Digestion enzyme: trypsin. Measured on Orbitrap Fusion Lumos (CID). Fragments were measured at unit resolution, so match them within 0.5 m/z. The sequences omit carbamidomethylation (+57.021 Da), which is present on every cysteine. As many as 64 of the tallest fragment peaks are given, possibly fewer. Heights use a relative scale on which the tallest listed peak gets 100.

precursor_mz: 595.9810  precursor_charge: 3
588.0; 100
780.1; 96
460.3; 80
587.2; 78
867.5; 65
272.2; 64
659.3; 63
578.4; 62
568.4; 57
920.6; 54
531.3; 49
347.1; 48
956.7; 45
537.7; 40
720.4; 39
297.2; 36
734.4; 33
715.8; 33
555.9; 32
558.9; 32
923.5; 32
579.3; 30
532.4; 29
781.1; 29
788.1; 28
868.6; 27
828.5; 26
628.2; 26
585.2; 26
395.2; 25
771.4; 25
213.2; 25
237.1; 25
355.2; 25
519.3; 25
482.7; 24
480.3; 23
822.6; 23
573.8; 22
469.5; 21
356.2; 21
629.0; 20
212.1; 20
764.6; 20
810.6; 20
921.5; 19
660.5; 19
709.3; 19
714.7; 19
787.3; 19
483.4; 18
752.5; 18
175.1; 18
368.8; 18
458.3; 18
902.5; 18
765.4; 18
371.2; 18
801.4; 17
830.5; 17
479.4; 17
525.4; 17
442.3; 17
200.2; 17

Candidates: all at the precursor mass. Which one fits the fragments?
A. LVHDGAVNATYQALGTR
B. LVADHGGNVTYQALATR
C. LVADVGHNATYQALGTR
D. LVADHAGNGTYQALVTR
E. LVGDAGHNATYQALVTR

LVADHGGNVTYQALATR, choice B. A count of matched b and y ions gives 5 for A, 15 for B, 4 for C, 4 for D and 6 for E.

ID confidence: 99%
Assignments: 175.1 (y1 +R) | 347.1 (y3 +AT) | 460.3 (y4 +L) | 531.3 (y5 +A) | 659.3 (y6 +Q) | 923.5 (y8 +TY) | 787.3 (y15²⁺) | 213.2 (b2 +LV) | 297.2 (b6²⁺) | 482.7 (b10²⁺) | 628.2 (b12²⁺ +YQ) | 720.4 (b14²⁺ +AL) | 660.5 (y6 13C)